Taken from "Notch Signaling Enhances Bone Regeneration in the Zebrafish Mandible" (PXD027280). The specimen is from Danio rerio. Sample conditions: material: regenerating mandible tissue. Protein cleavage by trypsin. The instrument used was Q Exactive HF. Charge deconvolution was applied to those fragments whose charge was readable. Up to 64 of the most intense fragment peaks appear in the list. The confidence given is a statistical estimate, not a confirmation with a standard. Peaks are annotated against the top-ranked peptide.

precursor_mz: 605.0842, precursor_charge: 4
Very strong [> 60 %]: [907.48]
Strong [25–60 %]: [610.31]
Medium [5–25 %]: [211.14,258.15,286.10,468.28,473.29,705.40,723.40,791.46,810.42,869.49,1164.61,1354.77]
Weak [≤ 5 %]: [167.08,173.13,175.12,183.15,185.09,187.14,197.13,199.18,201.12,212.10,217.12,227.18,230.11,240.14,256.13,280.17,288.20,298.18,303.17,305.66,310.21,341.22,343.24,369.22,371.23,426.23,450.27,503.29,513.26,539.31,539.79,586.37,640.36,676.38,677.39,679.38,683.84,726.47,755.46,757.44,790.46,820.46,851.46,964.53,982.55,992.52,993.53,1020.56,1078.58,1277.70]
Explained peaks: 175.12 -> y1 +R | 513.26 -> y5 | 610.31 -> y6 +P | 305.66 -> y6 2+ | 723.40 -> y7 +L | 810.42 -> y8 +S | 907.48 -> y9 +P | 303.17 -> y9 3+ | 1020.56 -> y10 +L | 1164.61 -> y12 +SG | 1277.70 -> y13 +I | 256.13 -> b3 +SAP | 369.22 -> b4 +L | 468.28 -> b5 +V | 450.27 -> b5-H2O | 679.38 -> b8-H2O | 341.22 -> a4 | 167.08 -> internal-PS-H2O | 173.13 -> internal-IS-CO | 183.15 -> internal-PL-CO | 185.09 -> internal-PS | 199.18 -> internal-LI-CO | 201.12 -> internal-IS | 211.14 -> internal-PL | 212.10 -> internal-TQ-H2O | 227.18 -> internal-LI | 230.11 -> internal-TQ | 240.14 -> internal-VGT-H2O | 258.15 -> internal-VGT | 280.17 -> internal-LPS-H2O | 298.18 -> internal-LPS | 310.21 -> internal-PLV | 371.23 -> internal-LVGT
Sequence: SAPLVGTATTQLISGLPSLPSHGGR
Confidence in the match: firm
PTMs: none
Formula: C105H177N31O34
Calculated mass: 2416.3074 Da
Cleavages seen: 12 of 24
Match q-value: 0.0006
Taxon: Danio rerio
Order not shown by the fragments: S1-P3, G6-L12, S14-G15, S21-G24